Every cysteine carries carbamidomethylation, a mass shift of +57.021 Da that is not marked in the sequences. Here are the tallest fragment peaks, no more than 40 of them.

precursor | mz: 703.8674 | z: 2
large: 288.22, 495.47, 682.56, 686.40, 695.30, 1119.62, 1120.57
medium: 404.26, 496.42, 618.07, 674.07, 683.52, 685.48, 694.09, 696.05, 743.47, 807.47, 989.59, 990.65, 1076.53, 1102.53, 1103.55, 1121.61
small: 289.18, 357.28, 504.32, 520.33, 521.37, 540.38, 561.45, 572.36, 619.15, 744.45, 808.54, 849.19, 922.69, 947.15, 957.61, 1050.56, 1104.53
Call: no confident match
Neutral mass: 1405.720 Da

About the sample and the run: Species listed for the study: Homo sapiens and Mus musculus. Experimental condition: method: CID, ion trap MS/MS peak list (MaxQuant). enzyme=trypsin. Expect fragment mass errors of up to 0.5 m/z.